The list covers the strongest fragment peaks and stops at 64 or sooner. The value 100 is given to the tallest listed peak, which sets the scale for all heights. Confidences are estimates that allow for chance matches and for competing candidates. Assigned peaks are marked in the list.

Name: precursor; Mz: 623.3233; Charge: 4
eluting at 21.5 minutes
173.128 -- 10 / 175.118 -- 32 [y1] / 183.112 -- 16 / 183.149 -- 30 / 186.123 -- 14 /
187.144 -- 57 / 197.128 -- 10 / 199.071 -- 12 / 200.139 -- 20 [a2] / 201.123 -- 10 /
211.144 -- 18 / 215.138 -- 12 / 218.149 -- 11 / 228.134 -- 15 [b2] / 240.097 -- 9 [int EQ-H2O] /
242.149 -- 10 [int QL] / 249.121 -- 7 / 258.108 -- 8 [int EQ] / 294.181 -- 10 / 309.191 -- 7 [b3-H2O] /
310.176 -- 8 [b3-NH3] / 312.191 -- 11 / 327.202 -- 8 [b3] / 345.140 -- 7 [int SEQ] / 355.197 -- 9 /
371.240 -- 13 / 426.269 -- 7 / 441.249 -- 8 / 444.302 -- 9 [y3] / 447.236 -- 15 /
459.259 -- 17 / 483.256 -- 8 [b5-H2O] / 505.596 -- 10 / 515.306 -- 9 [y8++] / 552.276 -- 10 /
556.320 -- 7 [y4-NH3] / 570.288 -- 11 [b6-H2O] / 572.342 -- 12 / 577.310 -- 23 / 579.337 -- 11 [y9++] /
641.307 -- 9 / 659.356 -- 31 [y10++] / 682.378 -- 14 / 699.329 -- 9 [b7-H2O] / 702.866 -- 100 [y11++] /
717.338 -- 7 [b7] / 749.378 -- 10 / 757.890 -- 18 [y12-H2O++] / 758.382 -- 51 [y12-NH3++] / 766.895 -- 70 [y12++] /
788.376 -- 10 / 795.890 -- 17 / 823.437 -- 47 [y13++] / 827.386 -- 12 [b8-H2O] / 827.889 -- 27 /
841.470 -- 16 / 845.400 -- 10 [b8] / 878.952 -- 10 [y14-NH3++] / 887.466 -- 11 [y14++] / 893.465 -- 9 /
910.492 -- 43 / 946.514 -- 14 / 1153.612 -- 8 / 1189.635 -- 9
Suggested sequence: QVVSSSEQLQSC(cam)QTEIIELRR [0.99]
Modifications: carbamidomethylation on C12 | Formula: C102H176N32O38S | Precursor mass error: +3.9 ppm | Bonds covered: 11 of 20 | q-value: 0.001 | Measured neutral mass: 2489.264 Da

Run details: Species sampled: Mus musculus. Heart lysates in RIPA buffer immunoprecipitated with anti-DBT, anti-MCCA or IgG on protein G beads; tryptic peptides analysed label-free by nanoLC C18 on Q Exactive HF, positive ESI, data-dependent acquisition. The sample: treatment: anti-MCCA antibody pull-down. The peptides come from proteins digested with trypsin. Fragmentation = HCD.